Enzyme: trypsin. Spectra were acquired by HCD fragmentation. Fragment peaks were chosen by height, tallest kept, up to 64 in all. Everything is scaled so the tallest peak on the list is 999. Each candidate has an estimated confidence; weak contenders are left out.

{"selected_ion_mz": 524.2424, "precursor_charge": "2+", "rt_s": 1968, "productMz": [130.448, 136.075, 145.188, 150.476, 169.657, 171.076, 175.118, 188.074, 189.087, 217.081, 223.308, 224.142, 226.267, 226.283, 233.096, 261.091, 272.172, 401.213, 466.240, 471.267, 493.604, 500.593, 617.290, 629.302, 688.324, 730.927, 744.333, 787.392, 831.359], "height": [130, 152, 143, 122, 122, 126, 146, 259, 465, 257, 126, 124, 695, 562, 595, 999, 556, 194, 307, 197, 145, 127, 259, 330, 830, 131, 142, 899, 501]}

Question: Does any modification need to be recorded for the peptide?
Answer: None to report.

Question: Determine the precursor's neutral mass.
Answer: 1046.470 Da; that is (m/z − 1.00728) times 2.

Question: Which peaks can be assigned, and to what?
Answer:
  175.118 y1 +R
  272.172 y2 +P
  401.213 y3 +E
  617.290 y5 +TD
  688.324 y6 +A
  787.392 y7 +V
  261.091 b2 +ME
  233.096 a2
  189.087 int(TD-CO)
  217.081 int(TD)

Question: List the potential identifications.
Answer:
- MEVATDEPR (99%)

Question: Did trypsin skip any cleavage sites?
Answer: None present.

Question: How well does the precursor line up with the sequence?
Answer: m/z calculated: 524.2424. Resulting error: 0.0 ppm.